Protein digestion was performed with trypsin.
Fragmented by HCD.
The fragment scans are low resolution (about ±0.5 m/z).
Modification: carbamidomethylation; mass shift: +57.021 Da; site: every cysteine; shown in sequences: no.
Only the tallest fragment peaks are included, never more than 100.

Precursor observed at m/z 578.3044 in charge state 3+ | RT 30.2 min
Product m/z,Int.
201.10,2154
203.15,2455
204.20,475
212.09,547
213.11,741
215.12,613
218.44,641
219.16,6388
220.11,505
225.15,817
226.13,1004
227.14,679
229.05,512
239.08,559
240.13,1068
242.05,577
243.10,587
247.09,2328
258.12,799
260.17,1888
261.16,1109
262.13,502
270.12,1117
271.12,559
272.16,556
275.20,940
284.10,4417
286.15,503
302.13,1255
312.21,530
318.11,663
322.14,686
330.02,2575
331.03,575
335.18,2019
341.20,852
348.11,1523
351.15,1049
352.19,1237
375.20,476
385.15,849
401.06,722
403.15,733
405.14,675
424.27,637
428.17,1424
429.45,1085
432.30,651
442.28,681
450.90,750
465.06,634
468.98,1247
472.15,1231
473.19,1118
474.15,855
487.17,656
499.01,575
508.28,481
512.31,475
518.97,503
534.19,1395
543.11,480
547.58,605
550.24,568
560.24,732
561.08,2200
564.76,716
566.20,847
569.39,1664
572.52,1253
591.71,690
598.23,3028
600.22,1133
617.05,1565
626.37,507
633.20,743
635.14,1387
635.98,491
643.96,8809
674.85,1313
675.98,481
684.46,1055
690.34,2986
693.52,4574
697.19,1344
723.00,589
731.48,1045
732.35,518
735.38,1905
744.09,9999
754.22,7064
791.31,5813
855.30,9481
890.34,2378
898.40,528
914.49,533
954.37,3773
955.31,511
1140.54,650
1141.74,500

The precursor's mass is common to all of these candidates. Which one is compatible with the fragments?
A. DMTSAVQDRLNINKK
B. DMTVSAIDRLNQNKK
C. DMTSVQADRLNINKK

Pick B, DMTVSAIDRLNQNKK.

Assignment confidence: 0.99
Assigned peaks: {"a2": 219.16, "b2-H2O": 229.05, "b2": 247.09, "y2": 275.20, "b3-H2O": 330.02, "b3": 348.11, "y7^2": 450.90, "y8^2": 508.28, "b5": 534.19, "p-H2O^3": 572.52, "y11^2": 643.96, "y12^2": 693.52, "y13^2": 744.09}